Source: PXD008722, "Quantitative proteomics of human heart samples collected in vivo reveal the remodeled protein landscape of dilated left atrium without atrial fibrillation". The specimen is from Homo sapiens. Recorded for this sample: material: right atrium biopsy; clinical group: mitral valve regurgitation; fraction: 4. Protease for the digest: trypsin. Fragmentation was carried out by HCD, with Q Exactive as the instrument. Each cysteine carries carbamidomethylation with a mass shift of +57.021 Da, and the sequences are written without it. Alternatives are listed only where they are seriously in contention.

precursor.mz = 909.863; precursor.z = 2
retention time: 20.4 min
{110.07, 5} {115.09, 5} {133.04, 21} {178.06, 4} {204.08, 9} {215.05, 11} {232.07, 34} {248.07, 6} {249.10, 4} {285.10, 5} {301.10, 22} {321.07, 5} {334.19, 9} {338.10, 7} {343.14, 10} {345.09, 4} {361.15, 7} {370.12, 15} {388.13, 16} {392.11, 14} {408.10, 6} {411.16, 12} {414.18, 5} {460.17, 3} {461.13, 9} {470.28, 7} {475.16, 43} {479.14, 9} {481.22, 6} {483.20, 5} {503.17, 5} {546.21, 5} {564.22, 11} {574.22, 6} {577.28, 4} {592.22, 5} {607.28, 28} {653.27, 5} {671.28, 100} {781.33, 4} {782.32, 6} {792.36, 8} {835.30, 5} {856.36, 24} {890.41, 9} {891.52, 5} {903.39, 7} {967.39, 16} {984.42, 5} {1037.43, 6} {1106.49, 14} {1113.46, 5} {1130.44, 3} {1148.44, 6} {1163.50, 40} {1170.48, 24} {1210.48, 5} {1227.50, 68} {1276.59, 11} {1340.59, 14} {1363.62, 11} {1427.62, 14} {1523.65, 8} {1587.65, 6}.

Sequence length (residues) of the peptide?
Number of residues: 17.

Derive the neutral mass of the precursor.
Using (m/z − 1.00728) × 2, the mass is 1817.711 Da.

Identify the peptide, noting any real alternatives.
ACCSLGGEQGQPVHM(ox)GD [secure]

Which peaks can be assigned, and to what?
110.07: immonium H, 133.04: immonium C(cam), 204.08: a_2, 232.07: b_2, 248.07: int. CS, 285.10: int. HM(ox), 321.07: int. CC, 334.19: int. PVH, 338.10: y_3, 343.14: int. CSL-H2O, 361.15: int. CSL, 392.11: b_3, 408.10: int. CCS, 411.16: y_4-CH4SO, 461.13: b_4-H2O, 475.16: y_4, 479.14: b_4, 481.22: int. PVHM(ox), 564.22: a_5, 592.22: b_5, 607.28: y_6-CH4SO, 653.27: y_6-H2O, 671.28: y_6, 781.33: y_7-H2O, 782.32: y_7-NH3, 792.36: y_8-CH4SO, 835.30: b_8, 856.36: y_8, 967.39: y_9-NH3, 984.42: y_9, 1106.49: y_11-CH4SO, 1113.46: y_10, 1130.44: b_11-H2O, 1148.44: b_11, 1163.50: y_12-CH4SO, 1170.48: y_11, 1210.48: y_12-NH3, 1227.50: y_12, 1276.59: y_13-CH4SO, 1340.59: y_13, 1363.62: y_14-CH4SO, 1427.62: y_14, 1523.65: y_15-CH4SO, 1587.65: y_15

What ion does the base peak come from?
That's y_6 at m/z 671.28, in other words the last 6 residues (PVHMGD), charge 1+.

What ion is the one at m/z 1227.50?
The identity of the m/z 1227.50 peak is y_12: the last 12 residues (GGEQGQPVHMGD), charge 1+.

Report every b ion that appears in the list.
b2, b3, b4, b5, b8 and b11.